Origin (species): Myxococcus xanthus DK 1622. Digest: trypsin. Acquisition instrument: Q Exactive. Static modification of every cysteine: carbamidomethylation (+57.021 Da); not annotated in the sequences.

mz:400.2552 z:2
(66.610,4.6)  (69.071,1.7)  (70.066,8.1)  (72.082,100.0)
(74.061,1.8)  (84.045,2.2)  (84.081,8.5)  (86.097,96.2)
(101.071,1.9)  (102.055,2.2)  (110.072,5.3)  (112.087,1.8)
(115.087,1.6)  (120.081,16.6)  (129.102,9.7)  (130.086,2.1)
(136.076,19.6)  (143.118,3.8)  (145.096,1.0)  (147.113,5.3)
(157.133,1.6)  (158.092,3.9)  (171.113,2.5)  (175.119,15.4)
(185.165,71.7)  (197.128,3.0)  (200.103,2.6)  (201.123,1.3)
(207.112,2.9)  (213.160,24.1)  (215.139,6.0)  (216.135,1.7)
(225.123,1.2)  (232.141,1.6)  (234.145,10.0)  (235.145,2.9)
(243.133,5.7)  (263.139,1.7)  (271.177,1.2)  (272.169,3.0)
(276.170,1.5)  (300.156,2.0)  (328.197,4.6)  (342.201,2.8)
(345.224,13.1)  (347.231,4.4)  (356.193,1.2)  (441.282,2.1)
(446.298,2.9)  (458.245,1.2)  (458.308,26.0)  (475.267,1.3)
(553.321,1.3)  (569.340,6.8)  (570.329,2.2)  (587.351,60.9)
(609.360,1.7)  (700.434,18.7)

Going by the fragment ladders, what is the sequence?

With a charge of 2+, the precursor at m/z 400.2552 amounts to 798.496 Da as a neutral molecule.

Reading the y ions from the C-terminus, with water plus a proton (19.018) as the start:
y1 175.119: +156.101 = R
y3 345.224: +170.105 = a gap, perhaps A + V, or G + L/I
y4 458.308: +113.084 = L/I
y5 587.351: +129.043 = E
y6 700.434: +113.083 = L/I
Interval from the last y ion to the full peptide (MH+): 99.07 = V

b ladder from the N-terminus, baseline proton = 1.007:
b2 213.160: +212.153 = a gap, perhaps L/I + V
b3 342.201: +129.041 = E

So far the sequence reads VLEL<170.105>R, with masses in place of the unread parts. L stands for leucine or isoleucine, which have the same mass.

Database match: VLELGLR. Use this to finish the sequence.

170.105 Da is GL, whose residues add up to 170.106.
The whole peptide comes to 798.496 Da, against 798.496 measured.

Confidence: 0.99
Fragment ions: imm. V = 72.082, imm. E-H2O = 84.045, imm. L/I = 86.097, imm. E = 102.055, imm. R-NH3 = 112.087, int LG-CO = 143.118, y1-NH3+ = 158.092, int LG = 171.113, y1+ = 175.119, a2+ = 185.165, b2+ = 213.160, int LE-CO = 215.139, int LE-H2O = 225.123, int LE = 243.133, y2-NH3+ = 271.177, int ELG = 300.156, y3-NH3+ = 328.197, b3+ = 342.201, y3+ = 345.224, y4-NH3+ = 441.282, y4+ = 458.308, y5-H2O+ = 569.340, y5-NH3+ = 570.329, y5+ = 587.351, y6+ = 700.434